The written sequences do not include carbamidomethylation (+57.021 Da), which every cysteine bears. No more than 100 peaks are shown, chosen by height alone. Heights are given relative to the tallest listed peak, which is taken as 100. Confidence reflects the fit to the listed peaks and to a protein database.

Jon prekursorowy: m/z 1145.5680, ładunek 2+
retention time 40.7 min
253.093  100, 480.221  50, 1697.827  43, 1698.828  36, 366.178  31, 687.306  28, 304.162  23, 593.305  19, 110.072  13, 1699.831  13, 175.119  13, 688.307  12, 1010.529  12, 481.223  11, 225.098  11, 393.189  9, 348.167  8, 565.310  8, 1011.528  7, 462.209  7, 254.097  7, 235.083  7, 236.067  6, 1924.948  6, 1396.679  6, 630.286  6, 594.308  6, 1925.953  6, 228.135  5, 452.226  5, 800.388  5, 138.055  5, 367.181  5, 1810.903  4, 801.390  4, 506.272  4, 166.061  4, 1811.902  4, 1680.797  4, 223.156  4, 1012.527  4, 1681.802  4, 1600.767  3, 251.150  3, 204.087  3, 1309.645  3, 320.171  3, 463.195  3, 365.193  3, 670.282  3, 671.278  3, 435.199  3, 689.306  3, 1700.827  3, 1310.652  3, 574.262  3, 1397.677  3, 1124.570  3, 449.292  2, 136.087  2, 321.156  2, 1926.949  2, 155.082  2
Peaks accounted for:
ion	m/z
y(1) +R	175.12
y(2) +E	304.16
y(5) +PND	630.29
y(6) +G	687.31
y(7) +I	800.39
y(9) +PL	1010.53
y(10) +N	1124.57
y(12) +GQ	1309.65
y(13) +S	1396.68
y(15) +GF	1600.77
y(16) +P	1697.83
y(17) +L	1810.90
y(18) +N	1924.95
b(2) +DH	253.09
b(3) +I	366.18
b(4) +N	480.22
b(5) +L	593.31
y(6)-NH3	670.28
y(16)-NH3	1680.80
b(2)-H2O	235.08
b(3)-H2O	348.17
b(4)-H2O	462.21
b(4)-NH3	463.20
a(2)	225.10
a(4)	452.23
a(5)	565.31
internal PG	155.08
internal HI-CO	223.16
internal IN	228.14
internal HI	251.15
internal HIN	365.19
internal PGFSGQ	574.26
imm H	110.07
b(2) 13C	254.10
b(3) 13C	367.18
b(4) 13C	481.22
b(5) 13C	594.31
y(6) 13C	688.31
y(6) 13C2	689.31
y(7) 13C	801.39
y(9) 13C	1011.53
y(9) 13C2	1012.53
y(12) 13C	1310.65
y(13) 13C	1397.68
y(16)-NH3 13C	1681.80
y(16) 13C	1698.83
y(16) 13C2	1699.83
y(16) 13C3	1700.83
y(17) 13C	1811.90
y(18) 13C	1925.95
y(18) 13C2	1926.95
Peptide call: DHINLPGFSGQNPLIGPNDER
Match confidence: 0.99
Modifications: none
Elemental formula: C99H152N30O33
Calculated monoisotopic mass: 2289.1138 Da
Error: +3.3 ppm
Intensity explained: 92%
Bonds covered: 14 of 20
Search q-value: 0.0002
Taxon: Equus caballus
Stretches of unproven order: D1-H2, G7-F8, G10-Q11, P13-L14, P17-D19

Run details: Organism of origin: Equus caballus. Digest: trypsin. Instrument: Q Exactive.